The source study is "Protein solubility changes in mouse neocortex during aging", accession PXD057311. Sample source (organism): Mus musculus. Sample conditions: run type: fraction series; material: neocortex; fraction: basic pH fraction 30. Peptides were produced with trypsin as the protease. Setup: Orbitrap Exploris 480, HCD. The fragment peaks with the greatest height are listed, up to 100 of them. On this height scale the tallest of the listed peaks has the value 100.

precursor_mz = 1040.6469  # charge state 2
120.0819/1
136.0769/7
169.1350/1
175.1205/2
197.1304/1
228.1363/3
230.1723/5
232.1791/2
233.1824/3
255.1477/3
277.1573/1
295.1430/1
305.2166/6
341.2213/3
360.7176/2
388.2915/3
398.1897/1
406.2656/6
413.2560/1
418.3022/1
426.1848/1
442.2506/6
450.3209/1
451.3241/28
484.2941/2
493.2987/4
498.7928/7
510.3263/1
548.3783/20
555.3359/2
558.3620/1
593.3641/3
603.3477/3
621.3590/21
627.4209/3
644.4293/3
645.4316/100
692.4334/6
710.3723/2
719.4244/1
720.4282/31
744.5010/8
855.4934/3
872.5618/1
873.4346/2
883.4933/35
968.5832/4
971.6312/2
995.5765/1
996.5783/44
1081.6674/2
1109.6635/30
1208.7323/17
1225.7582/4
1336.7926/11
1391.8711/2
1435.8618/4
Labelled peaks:
mz,ion
645.4316,y3
996.5783,b6
883.4933,b5
720.4282,b4
1109.6635,b7
451.3241,y1
621.3590,b3
548.3783,y2
1208.7323,b8
1336.7926,b9
744.5010,y4
136.0769,immonium Y
692.4334,a4
406.2656,b1
305.2166,intact tag
968.5832,a6
1435.8618,b10
493.2987,b2
593.3641,a3
855.4934,a5
627.4209,y3-18
603.3477,b3-18
341.2213,int. IVQ
228.1363,int. QV
1081.6674,a7
971.6312,y6
872.5618,y5
277.1573,int. YL
169.1350,int. VP-28
197.1304,int. VP
Match: [+304.2071]-TSQVYLIVQVPPK[+304.2071] [0.99]
Modified residues: a TMTpro tag on the N-terminus and a TMTpro tag on K13
Calculated mass: 2079.2589 Da
Cleavages seen: 12 of 12
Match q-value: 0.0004
From protein: Limbic system-associated membrane protein (Lsamp, Q8BLK3)
Position in protein: 121-133
Precursor neutral mass: 2079.279 Da
Residues whose order the peaks leave open: none